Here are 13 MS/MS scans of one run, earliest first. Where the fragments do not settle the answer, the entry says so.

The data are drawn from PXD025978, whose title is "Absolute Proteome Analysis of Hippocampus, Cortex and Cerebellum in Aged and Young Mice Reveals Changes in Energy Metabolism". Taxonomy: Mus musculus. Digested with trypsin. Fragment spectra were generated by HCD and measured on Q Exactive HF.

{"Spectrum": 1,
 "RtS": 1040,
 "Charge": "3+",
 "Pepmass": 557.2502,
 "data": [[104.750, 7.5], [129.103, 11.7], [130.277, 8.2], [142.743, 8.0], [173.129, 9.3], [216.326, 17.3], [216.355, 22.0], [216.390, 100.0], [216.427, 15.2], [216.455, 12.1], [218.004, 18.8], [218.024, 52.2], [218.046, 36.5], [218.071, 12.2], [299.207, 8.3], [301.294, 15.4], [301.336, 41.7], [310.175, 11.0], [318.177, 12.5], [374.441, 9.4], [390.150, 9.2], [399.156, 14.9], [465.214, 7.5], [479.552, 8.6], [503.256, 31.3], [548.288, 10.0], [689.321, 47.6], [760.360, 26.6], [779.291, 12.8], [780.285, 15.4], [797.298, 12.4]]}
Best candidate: QHQGQCDLAGEGQGGGK, good
Monoisotopic mass: 1668.7274 Da; From protein: Elongation factor-like GTPase 1 (Efl1, Q8C0D5); Species: Mus musculus; Precursor neutral mass: 1668.729 Da; Stretches of unproven order: Q1-D7, G10-E11, G12-Q13, G14-K17
Fragment annotation:
y4 318.177
y6 503.256
y8 689.321
y9 760.360
b7 797.298
b7++ 399.156
y1-H2O 129.103
b7-H2O 779.291
b7-H2O++ 390.150

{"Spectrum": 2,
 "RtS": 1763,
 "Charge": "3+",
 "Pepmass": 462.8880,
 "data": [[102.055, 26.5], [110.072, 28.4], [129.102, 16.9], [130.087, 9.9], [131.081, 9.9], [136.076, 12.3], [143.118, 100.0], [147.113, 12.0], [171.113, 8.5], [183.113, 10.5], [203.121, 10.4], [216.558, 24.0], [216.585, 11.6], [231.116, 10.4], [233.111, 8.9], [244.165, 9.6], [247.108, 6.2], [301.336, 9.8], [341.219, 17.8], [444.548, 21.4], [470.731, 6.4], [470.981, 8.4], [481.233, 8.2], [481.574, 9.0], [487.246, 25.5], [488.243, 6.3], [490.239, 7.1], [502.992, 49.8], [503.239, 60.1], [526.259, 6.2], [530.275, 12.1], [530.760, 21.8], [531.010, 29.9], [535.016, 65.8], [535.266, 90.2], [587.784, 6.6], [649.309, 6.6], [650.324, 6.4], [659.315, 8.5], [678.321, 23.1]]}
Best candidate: RMLEEEEEPPK, good
Monoisotopic mass: 1385.6497 Da; From protein: Histamine N-methyltransferase (Hnmt, Q91VF2); Species: Mus musculus; Precursor neutral mass: 1385.642 Da; Stretches of unproven order: R1-E4
Fragment annotation:
y1 147.113
y2 244.165
y3 341.219
y3++ 171.113
b4 530.275
b5 659.315
y1-H2O 129.102
y1-NH3 130.087
Imm-E 102.055

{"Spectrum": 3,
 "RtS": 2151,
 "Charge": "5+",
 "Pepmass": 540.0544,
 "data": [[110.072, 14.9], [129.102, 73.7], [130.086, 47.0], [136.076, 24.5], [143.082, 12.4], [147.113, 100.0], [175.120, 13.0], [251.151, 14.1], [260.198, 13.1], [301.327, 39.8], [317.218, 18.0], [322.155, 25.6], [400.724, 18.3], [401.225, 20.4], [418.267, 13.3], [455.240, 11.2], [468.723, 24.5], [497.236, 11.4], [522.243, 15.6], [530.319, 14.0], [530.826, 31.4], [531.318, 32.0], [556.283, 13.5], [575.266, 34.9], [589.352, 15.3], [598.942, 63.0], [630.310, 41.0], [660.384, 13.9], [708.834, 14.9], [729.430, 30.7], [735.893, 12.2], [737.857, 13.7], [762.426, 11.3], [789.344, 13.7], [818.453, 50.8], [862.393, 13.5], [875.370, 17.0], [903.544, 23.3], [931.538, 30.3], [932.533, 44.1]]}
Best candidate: LHNYSSTVAGQNSGRQACIRCEACK, tentative
Precursor neutral mass: 2695.236 Da
Fragment annotation:
y1 147.113
y16++ 862.393
y16+++ 575.266
y17+++ 598.942
b2 251.151
b14++ 708.834
y1-H2O 129.102
y1-NH3 130.086
Imm-H 110.072
Imm-Y 136.076

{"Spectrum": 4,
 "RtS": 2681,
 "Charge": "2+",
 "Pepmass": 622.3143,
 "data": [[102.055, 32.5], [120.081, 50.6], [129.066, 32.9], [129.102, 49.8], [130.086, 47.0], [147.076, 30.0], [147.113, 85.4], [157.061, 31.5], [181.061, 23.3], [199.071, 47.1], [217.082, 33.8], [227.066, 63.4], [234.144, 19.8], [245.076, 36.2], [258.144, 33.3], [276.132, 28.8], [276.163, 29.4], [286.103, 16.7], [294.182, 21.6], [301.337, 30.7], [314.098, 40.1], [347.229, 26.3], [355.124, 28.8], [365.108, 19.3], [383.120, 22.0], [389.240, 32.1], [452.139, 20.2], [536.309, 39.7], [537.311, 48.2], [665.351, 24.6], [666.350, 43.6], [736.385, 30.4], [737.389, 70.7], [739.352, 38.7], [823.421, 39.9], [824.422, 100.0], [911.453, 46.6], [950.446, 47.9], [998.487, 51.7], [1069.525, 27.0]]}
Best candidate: ANRYFSPNFK, good
Monoisotopic mass: 1242.6146 Da; From protein: Phosphatidylinositol 3,4,5-trisphosphate 3-phosphatase and dual-specificity protein phosphatase PTEN (Pten, O08586); Species: Mus musculus; Precursor neutral mass: 1242.614 Da; Stretches of unproven order: A1-S6, P7-N8
Fragment annotation:
y1 147.113
y2 294.182
b6 739.352
b8 950.446
y1-H2O 129.102
y1-NH3 130.086
Imm-F 120.081
Probable co-eluting peptide: EDSSSAEFLEK, charge 2, m/z 621.28; its peaks: b2 245.076, y3 389.240, y4 536.309, y5 665.351, y6 736.385, y7 823.421

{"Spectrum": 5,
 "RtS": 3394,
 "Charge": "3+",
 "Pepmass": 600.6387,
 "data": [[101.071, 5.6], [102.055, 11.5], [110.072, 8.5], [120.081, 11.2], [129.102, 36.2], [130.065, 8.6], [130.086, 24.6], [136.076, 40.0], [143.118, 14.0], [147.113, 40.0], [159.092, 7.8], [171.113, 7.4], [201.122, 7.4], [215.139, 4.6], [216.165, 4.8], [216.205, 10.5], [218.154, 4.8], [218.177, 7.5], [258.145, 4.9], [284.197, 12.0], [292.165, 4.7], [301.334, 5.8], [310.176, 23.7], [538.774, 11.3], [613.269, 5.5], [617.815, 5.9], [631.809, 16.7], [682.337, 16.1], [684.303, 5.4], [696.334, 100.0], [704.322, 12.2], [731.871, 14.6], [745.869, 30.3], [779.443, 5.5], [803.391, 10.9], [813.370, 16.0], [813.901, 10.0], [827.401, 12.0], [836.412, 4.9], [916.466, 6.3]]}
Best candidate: LRGRSFMNNWEVYK, good
Monoisotopic mass: 1798.8937 Da; From protein: ATP-dependent 6-phosphofructokinase, muscle type (Pfkm, P47857); Species: Mus musculus; Precursor neutral mass: 1798.894 Da; Stretches of unproven order: L1-N9
Fragment annotation:
y1 147.113
y2 310.176
b9++ 538.774
b10++ 631.809
b11++ 696.334
b12++ 745.869
b13++ 827.401
y1-H2O 129.102
y1-NH3 130.086
y2-H2O 292.165
Imm-E 102.055
Imm-F 120.081
Imm-Y 136.076
Imm-W 159.092

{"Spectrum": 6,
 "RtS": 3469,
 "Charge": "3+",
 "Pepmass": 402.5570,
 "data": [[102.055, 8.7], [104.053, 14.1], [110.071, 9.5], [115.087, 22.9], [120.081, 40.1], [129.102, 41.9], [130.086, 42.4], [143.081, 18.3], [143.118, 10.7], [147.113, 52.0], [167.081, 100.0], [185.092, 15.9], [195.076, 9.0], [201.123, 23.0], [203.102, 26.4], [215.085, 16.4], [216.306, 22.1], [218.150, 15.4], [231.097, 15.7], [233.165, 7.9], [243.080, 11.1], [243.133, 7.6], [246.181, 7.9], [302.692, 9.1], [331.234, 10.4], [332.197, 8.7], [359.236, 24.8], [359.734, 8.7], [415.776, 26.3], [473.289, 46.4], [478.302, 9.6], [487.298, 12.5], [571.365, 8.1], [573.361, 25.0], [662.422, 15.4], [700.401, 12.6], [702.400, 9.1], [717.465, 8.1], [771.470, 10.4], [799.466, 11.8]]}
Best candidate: EMDLLRTTVK, firm
Monoisotopic mass: 1204.6486 Da; From protein: Arf-GAP with GTPase, ANK repeat and PH domain-containing protein 2 (Agap2, Q3UHD9); Species: Mus musculus; Precursor neutral mass: 1204.649 Da; Stretches of unproven order: E1-M2, R6-T8
Fragment annotation:
y1 147.113
y2 246.181
y5++ 302.692
y6 717.465
y6++ 359.236
y7++ 415.776
y8++ 473.289
y1-H2O 129.102
y1-NH3 130.086
b2-H2O 243.080
a1 102.055
Imm-M 104.053

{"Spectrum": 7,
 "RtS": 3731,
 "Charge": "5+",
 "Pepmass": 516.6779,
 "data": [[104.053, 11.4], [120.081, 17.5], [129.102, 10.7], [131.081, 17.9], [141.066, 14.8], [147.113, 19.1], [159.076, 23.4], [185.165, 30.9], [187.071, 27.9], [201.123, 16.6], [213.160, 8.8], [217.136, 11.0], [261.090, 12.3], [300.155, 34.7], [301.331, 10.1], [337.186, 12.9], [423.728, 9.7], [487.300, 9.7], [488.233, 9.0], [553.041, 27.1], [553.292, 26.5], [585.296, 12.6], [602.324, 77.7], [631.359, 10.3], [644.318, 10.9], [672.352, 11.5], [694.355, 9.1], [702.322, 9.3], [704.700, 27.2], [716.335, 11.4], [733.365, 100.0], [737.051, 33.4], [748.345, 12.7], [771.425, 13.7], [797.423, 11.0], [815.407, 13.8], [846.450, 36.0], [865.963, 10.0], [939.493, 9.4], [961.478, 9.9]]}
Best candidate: VLSAPPHFHFGQTNRTPEFLRK, good
Monoisotopic mass: 2578.3557 Da; From protein: Elongation factor 1-gamma (Eef1g, Q9D8N0); Species: Mus musculus; Precursor neutral mass: 2578.353 Da; Stretches of unproven order: V1-L2, S3-A4, F10-Q12, T13-R21
Fragment annotation:
y1 147.113
y10++ 631.359
y13++ 797.423
y14++ 865.963
y15++ 939.493
y16+++ 672.352
y17+++ 704.700
y18+++ 737.051
b2 213.160
y1-H2O 129.102
a2 185.165
Imm-F 120.081

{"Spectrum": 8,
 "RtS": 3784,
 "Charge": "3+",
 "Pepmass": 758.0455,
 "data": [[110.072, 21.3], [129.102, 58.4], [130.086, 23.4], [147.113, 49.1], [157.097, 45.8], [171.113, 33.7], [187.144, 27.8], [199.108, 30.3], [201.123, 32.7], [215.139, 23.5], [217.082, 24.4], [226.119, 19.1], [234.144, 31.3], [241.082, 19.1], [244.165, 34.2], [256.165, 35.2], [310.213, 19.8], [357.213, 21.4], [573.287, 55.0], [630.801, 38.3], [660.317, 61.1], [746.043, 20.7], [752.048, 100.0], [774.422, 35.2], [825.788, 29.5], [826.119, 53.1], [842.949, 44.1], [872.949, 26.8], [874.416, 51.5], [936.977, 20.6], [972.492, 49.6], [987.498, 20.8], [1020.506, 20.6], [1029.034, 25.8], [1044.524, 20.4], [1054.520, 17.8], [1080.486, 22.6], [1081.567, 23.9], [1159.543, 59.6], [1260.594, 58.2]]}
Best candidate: EEESLHSIISNTEAVRGSVSK, tentative
Precursor neutral mass: 2271.115 Da
Fragment annotation:
y1 147.113
y2 234.144
y15++ 774.422
y16++ 842.949
y1-H2O 129.102
y1-NH3 130.086
b2-H2O 241.082
b9-H2O 1020.506
b20-H2O++ 1054.520
p-H2O+++ 752.048
Imm-H 110.072

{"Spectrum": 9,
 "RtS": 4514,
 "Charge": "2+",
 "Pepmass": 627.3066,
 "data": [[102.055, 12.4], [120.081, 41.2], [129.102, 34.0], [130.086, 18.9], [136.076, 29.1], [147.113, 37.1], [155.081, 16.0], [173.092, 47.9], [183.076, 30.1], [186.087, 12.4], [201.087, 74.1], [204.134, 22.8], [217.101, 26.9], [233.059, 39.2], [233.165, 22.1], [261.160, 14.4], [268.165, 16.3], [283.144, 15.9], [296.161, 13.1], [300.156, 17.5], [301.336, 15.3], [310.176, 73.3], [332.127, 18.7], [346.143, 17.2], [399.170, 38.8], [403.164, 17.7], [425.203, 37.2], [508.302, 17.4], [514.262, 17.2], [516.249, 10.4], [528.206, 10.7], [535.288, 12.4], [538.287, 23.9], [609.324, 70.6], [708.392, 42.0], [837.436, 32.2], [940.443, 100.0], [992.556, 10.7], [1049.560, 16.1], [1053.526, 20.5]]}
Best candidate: EAICEVALDYK, firm
Monoisotopic mass: 1252.6009 Da; From protein: Spectrin beta chain, non-erythrocytic 1 (Sptbn1, Q62261); Species: Mus musculus; Precursor neutral mass: 1252.599 Da; Stretches of unproven order: E1-A2
Fragment annotation:
y1 147.113
y2 310.176
y3 425.203
y4 538.287
y5 609.324
y6 708.392
y7 837.436
y8 940.443
y9 1053.526
b2 201.087
y1-H2O 129.102
y1-NH3 130.086
b2-H2O 183.076
b3-H2O 296.161
b4-H2O 399.170
a1 102.055
a2 173.092
int(IC) 217.101
int(CE) 233.059
int(EVA) 300.156
int(CEV) 332.127
int(ICE) 346.143
int(CEVA) 403.164
Imm-Y 136.076

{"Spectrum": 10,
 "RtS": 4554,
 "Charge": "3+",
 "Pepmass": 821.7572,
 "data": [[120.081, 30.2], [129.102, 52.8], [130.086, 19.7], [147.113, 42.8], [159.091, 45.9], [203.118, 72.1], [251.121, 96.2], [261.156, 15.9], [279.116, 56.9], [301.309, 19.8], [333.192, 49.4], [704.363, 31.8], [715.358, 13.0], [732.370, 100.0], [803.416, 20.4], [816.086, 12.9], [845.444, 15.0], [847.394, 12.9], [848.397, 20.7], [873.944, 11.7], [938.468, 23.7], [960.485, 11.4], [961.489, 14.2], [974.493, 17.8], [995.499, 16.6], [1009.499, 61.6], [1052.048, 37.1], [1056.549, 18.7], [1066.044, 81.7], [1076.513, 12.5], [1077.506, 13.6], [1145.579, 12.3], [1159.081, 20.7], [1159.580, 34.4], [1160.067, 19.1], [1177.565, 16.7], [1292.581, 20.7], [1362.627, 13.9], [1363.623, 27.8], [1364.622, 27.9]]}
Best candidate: [Gln->pyro-Glu]-QPISVRREEVTEPGGAGEAALWK, good
Monoisotopic mass: 2462.2554 Da; From protein: Tudor and KH domain-containing protein (Tdrkh, Q80VL1); Species: Mus musculus; Precursor neutral mass: 2462.250 Da; Stretches of unproven order: Q1-E12, P13-G17
Fragment annotation:
y1 147.113
y2 333.192
y11 1056.549
b12++ 704.363
b17++ 873.944
b18++ 938.468
b20++ 1009.499
b21++ 1066.044
b22++ 1159.081
y1-H2O 129.102
y1-NH3 130.086
p-NH3+++ 816.086
Imm-W 159.091
b22++ M+1 1159.580
Probable co-eluting peptide: FMADTDLDPGCTLNK, charge 2, m/z 820.87; its peaks: y2 261.156, b2 279.116, y7 732.370, y8 847.394, y9 960.485, y13 1362.627

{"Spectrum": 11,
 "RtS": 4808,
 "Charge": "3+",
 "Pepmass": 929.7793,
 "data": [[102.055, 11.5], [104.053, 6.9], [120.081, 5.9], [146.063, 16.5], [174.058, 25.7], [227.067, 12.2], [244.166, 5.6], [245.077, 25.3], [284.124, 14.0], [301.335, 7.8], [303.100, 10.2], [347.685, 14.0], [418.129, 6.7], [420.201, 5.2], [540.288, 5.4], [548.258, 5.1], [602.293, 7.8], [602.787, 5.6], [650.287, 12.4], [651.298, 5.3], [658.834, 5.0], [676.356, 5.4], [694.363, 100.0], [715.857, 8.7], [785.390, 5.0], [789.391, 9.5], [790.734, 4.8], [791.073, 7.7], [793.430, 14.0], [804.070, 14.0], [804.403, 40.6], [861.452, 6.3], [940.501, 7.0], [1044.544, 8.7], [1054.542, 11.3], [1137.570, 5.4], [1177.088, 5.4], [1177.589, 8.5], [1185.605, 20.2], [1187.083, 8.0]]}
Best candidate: [Acetyl]-MEDPGETGAHPLGATNLNFVPGHQQK, good
Monoisotopic mass: 2786.3082 Da; From protein: Ras and Rab interactor 1 (Rin1, Q921Q7); Species: Mus musculus; Precursor neutral mass: 2786.316 Da; Stretches of unproven order: P4-L17, P21-G22, H23-K26
Fragment annotation:
y4 540.288
y6 694.363
y6++ 347.685
y7 793.430
y8 940.501
y9 1054.542
y23++ 1185.605
y23+++ 790.734
b1 174.058
b2 303.100
b3 418.129
y23-NH3++ 1177.088
a1 146.063
int(ED-H2O) 227.067
int(ED) 245.077
int(PGE) 284.124
int(PGHQ) 420.201
int(PGHQQ) 548.258
Imm-E 102.055
Imm-M 104.053
Imm-F 120.081
y23+++ M+1 791.073
y23-NH3++ M+1 1177.589

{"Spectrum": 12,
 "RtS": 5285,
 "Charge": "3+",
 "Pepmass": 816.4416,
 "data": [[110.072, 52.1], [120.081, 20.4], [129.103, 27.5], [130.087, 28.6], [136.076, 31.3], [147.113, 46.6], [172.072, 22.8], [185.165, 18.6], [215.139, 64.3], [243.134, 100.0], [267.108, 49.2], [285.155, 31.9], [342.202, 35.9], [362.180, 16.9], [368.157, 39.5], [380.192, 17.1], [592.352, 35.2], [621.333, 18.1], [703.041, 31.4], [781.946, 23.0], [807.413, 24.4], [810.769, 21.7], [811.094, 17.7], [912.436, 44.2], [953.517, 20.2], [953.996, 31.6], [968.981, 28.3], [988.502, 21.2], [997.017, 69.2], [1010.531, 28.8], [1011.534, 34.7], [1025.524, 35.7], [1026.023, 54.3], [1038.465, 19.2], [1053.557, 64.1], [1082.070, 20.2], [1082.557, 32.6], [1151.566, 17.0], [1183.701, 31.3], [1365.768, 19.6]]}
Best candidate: ELVLSNNDLHEPGVRILCQGLK, good
Monoisotopic mass: 2446.3002 Da; From protein: Ribonuclease inhibitor (Rnh1, Q91VI7); Species: Mus musculus; Precursor neutral mass: 2446.303 Da; Stretches of unproven order: E1-L2, S5-D8, L9-E11, P12-L21
Fragment annotation:
y1 147.113
y11 1183.701
y11++ 592.352
y14++ 781.946
y18++ 997.017
y19++ 1053.557
b2 243.134
b3 342.202
y1-H2O 129.103
y1-NH3 130.087
y18-NH3++ 988.502
a2 215.139
p-NH3+++ 810.769
int(HE) 267.108
int(LHE-H2O) 362.180
int(LHE) 380.192
Imm-H 110.072

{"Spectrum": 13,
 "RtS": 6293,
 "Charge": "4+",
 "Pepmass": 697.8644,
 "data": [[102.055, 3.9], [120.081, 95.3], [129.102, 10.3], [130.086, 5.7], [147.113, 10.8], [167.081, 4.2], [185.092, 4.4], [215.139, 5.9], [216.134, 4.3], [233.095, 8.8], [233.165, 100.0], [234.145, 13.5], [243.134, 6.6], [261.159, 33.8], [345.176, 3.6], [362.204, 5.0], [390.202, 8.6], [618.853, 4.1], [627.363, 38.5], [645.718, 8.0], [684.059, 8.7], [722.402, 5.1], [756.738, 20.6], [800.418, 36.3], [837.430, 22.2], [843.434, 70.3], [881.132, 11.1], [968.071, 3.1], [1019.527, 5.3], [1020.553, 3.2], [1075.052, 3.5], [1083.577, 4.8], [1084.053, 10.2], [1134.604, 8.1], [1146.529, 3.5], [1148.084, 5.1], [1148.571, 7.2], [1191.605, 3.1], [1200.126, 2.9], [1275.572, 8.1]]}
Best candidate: FLEMCDDLLARVEPPLRSVLEQSK, good
Monoisotopic mass: 2787.4299 Da; From protein: Heat shock 70 kDa protein 4 (Hspa4, Q61316); Species: Mus musculus; Precursor neutral mass: 2787.428 Da; Stretches of unproven order: L8-E13, P14-E21
Fragment annotation:
y1 147.113
y2 234.145
y3 362.204
y11++ 627.363
y17++ 968.071
y17+++ 645.718
y18+++ 684.059
y19+++ 722.402
y20++ 1134.604
y20+++ 756.738
y21++ 1200.126
y21+++ 800.418
y22+++ 843.434
y23+++ 881.132
b2 261.159
b3 390.202
y1-H2O 129.102
y1-NH3 130.086
y2-H2O 216.134
y3-NH3 345.176
y11-NH3++ 618.853
y21-NH3++ 1191.605
b19-H2O++ 1084.053
a2 233.165
int(LE-CO) 215.139
int(LE) 243.134
Imm-E 102.055
Imm-F 120.081